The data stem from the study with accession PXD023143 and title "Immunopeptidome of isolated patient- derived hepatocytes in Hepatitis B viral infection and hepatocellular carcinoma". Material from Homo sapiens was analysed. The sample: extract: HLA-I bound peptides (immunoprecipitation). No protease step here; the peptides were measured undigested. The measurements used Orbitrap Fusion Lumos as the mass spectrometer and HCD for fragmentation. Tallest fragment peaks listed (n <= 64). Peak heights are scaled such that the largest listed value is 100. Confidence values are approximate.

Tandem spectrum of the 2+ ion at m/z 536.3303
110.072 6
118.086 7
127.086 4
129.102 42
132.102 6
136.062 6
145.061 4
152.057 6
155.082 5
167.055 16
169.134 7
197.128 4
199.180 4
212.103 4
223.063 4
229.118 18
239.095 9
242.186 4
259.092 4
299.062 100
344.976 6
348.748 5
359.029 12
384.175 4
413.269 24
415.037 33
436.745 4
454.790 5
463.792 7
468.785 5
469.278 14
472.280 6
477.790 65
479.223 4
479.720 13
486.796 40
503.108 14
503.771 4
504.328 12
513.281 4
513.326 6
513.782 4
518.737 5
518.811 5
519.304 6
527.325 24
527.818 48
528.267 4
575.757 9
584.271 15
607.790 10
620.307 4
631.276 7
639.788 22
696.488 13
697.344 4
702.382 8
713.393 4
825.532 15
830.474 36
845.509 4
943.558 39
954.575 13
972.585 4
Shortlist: {"KLKRAVEEV": "98%"}
PTMs: none
Monoisotopic mass: 1070.6448 Da
Precursor mass error: +1.2 ppm
Explained intensity: 41%
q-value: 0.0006
Protein: KH domain-containing RNA-binding protein QKI (QKI, Q96PU8)
Protein positions: 167-175
Peak annotations:
118.086,y1
229.118,y2-H2O
242.186,b2
259.092,int. EE
348.748,b6++
413.269,b7++
468.785,b8-H2O++
469.278,b8-NH3++
472.280,y8++
477.790,b8++
527.325,precursor-H2O++
527.818,precursor-NH3++
528.267,y5-H2O
696.488,b6
702.382,y6
825.532,b7
830.474,y7
943.558,y8
954.575,b8